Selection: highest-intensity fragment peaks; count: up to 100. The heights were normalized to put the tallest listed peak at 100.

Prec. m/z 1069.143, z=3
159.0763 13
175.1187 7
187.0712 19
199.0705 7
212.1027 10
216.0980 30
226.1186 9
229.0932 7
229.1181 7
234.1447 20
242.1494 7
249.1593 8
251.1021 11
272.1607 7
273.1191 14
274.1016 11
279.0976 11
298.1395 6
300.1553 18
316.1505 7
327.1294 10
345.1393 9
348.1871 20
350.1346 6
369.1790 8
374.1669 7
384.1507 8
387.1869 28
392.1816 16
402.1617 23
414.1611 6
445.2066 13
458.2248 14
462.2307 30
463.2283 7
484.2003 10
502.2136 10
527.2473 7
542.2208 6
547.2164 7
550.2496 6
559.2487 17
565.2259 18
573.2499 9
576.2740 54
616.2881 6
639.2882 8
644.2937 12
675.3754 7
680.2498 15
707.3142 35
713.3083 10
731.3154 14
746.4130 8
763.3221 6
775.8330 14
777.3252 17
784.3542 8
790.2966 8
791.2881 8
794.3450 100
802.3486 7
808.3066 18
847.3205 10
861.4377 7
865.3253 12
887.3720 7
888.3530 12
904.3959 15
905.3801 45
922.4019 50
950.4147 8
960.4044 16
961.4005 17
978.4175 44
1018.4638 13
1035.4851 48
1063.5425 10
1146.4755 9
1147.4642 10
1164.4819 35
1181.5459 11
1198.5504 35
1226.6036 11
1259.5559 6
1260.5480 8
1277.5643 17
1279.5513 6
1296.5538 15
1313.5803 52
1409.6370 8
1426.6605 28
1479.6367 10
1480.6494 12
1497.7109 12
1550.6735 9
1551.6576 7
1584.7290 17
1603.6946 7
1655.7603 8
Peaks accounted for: 159.0763 int AS, 187.0712 int GE, 199.0705 b2-NH3+, 216.0980 b2+, 229.0932 int NN, 229.1181 int LD, 234.1447 y2+, 242.1494 int LQ, 251.1021 int YD-CO, 272.1607 int SAL, 273.1191 b3+, 274.1016 int SDA, 279.0976 int YD, 298.1395 int LSD-H2O, 300.1553 int IGE, 316.1505 int LSD, 345.1393 int SDAA, 348.1871 y3+, 350.1346 int GEY, 374.1669 a4+, 384.1507 b4-H2O+, 387.1869 int GELS, 392.1816 int LDY, 402.1617 b4+, 445.2066 y4-NH3+, 462.2307 y4+, 547.2164 b5-H2O+, 559.2487 y5-NH3+, 565.2259 b5+, 576.2740 y5+, 680.2498 b6+, 707.3142 y6+, 777.3252 y7-NH3+, 784.3542 y14-NH3++, 790.2966 b7-H2O+, 791.2881 b7-NH3+, 794.3450 y7+, 808.3066 b7+, 847.3205 b8-H2O+, 865.3253 b8+, 904.3959 y8-H2O+, 905.3801 y8-NH3+, 922.4019 y8+, 950.4147 a9+, 960.4044 b9-H2O+, 961.4005 b9-H2O+ 13C, 978.4175 b9+, 1018.4638 y9-NH3+, 1035.4851 y9+, 1146.4755 b11-H2O+, 1147.4642 b11-NH3+, 1164.4819 b11+, 1198.5504 y10+, 1259.5559 b12-H2O+, 1260.5480 b12-NH3+, 1277.5643 b12+, 1296.5538 y11-NH3+, 1313.5803 y11+, 1409.6370 y12-NH3+, 1426.6605 y12+, 1479.6367 b14+, 1480.6494 b14+ 13C, 1497.7109 y13+, 1550.6735 b15+, 1584.7290 y14+, 1603.6946 b16-H2O+, 1655.7603 y15+
Sequences that fit:
* SQGEYDQGIGELSDAASALDYLQSMNNNSK (99%)
Formula: C132H205N37O54S; Calculated monoisotopic mass: 3204.4153 Da; Matched intensity: 81%; Cleavages seen: 25 of 29; Protein match: Xaa-Pro dipeptidyl-peptidase-like domain-containing protein (SPO2026, Q5LRU8); Organism: Ruegeria pomeroyi; Precursor neutral mass: 3204.407 Da

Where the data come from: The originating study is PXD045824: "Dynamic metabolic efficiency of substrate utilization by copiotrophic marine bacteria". The study covers Alteromonas macleodii and Ruegeria pomeroyi DSS-3. Conditions of this sample: strain: DSS-3; material: cells; medium: glucose + acetate. Proteins were subjected to digestion with trypsin. Note that the instrument was Orbitrap Fusion.